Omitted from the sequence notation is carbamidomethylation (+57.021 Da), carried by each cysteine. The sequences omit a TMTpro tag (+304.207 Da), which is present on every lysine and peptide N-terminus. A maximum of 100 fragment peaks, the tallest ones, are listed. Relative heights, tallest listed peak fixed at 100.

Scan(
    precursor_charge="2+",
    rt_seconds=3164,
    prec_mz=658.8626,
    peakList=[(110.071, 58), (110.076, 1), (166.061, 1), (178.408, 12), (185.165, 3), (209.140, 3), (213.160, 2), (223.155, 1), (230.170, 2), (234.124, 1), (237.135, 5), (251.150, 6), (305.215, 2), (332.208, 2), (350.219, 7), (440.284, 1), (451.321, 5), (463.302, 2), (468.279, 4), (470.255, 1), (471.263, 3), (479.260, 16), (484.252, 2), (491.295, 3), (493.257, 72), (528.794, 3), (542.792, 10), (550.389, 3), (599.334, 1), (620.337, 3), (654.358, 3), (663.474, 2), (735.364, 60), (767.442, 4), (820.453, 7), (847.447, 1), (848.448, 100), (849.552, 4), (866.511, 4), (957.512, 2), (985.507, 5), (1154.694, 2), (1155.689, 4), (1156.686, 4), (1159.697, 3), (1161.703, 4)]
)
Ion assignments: 491.295 (b1), 620.337 (b2), 735.364 (b3), 848.448 (b4), 985.507 (b5), 493.257 (b5++), 542.792 (b6++), 599.334 (b7++), 484.252 (b5-H2O++), 463.302 (a1), 820.453 (a4), 957.512 (a5), 185.165 (VI-CO internal), 209.140 (HV-CO internal), 213.160 (VI internal), 223.155 (IH-CO internal), 237.135 (HV internal), 251.150 (IH internal), 350.219 (IHV internal), 110.071 (H immonium), 305.215 (intact tag)
Interpretation: WEDIHVIT
Certainty: secure, 98%
Lower-ranked matches: none
Formula: C55[13C]7H94N12[15N]2O17 | Theoretical neutral mass: 1315.7097 Da | Mass error: +0.7 ppm | Intensity explained: 80% | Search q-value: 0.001 | Protein match: Rho GTPase-activating protein 12 (ARHGAP12, Q8IWW6) | Organism: Homo sapiens | Neutral mass: 1315.711 Da | Peptide ends: one end was not made by the enzyme

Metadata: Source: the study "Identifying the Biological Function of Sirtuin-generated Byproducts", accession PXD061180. This sample is of Homo sapiens origin. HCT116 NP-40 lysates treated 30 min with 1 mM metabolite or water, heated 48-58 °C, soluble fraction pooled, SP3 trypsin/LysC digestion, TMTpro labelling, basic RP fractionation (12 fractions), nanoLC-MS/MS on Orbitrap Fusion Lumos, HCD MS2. Enzyme used for proteolysis: trypsin. Setup: Orbitrap Fusion Lumos, HCD.